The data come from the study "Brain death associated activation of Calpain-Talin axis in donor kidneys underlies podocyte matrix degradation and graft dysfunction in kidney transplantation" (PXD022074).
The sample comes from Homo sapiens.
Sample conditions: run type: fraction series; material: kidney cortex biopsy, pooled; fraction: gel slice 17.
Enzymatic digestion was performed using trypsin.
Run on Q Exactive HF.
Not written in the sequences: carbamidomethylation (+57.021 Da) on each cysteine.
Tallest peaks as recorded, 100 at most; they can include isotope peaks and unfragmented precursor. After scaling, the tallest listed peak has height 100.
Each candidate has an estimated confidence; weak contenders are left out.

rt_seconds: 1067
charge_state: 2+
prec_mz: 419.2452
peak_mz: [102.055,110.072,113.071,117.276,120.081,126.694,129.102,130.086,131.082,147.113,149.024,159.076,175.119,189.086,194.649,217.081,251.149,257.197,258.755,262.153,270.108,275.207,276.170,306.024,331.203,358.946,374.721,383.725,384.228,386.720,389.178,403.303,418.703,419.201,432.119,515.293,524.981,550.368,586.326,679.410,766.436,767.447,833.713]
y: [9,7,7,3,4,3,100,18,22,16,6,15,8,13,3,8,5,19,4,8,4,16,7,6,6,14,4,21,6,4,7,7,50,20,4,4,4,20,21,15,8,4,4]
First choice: ASEFKKK (0.99)
Mods: none
Calculated mass: 836.4756 Da
Precursor error: +0.3 ppm
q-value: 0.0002
From protein: Aquaporin-1 (AQP1, P29972)
Residues: 2-8
Measured neutral mass: 836.476 Da
Order taken from the database: none
Peak labels:
102.055  immonium E
120.081  immonium F
129.102  y1-18
130.086  y1-17
131.082  a2
147.113  y1
159.076  b2
257.197  y2-18
270.108  b3-18
275.207  y2
331.203  y5-18^2
374.721  y6-18^2
383.725  y6^2
384.228  y6^2 iso1
403.303  y3
550.368  y4
679.410  y5
766.436  y6